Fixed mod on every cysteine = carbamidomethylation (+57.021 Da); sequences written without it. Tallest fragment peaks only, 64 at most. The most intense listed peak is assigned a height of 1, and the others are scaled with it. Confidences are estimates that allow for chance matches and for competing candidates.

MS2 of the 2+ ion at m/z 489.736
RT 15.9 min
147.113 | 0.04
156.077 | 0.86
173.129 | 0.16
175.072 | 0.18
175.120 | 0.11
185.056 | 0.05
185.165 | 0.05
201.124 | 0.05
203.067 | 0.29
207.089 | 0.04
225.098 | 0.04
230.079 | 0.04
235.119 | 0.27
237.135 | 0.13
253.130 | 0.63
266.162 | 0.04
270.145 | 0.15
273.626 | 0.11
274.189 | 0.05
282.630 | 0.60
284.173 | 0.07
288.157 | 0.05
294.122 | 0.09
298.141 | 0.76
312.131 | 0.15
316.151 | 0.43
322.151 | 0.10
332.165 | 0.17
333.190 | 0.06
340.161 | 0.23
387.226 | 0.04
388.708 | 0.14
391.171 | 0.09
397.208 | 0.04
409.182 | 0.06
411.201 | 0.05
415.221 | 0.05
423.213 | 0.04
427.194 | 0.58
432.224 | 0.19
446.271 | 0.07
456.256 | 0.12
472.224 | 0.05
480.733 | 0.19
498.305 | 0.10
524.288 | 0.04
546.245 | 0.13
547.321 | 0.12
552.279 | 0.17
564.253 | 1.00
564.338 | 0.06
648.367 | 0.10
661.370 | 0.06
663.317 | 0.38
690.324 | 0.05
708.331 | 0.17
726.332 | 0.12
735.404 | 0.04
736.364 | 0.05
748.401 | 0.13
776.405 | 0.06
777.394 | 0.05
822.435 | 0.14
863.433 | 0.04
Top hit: DSLVHSSPH (prob. 0.99)
Molecular formula: C41H63N13O15; Calculated monoisotopic mass: 977.4567 Da; Explained intensity: 82%; Backbone bonds with an ion: 8 of 8; Source protein: Prostaglandin F2 receptor negative regulator (PTGFRN, Q9P2B2)
Fragment ions:
156.077 → y1
173.129 → int SL-CO
175.072 → a2
185.056 → b2-H2O
201.124 → int SL
203.067 → b2
207.089 → int HS-H2O
225.098 → int HS
235.119 → y2-H2O
237.135 → int VH
253.130 → y2
273.626 → y5-H2O(2+)
282.630 → y5(2+)
288.157 → a3
294.122 → int HSS-H2O
298.141 → b3-H2O
312.131 → int HSS
316.151 → b3
322.151 → y3-H2O
332.165 → y6(2+)
340.161 → y3
387.226 → a4
388.708 → y7(2+)
397.208 → b4-H2O
409.182 → y4-H2O
411.201 → int VHSS
415.221 → b4
423.213 → y8-H2O(2+)
427.194 → y4
432.224 → y8(2+)
480.733 → p-H2O(2+)
524.288 → a5
546.245 → y5-H2O
552.279 → b5
564.253 → y5
663.317 → y6
708.331 → b7-H2O
776.405 → y7
863.433 → y8

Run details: The analysed material came from Homo sapiens. Recorded for this sample: strain: HEK293T; material: virus-like particles; genotype: GAG-A20 (TNFAIP3) bait; treatment: TNF stimulation. The technique used to fragment the peptides was HCD.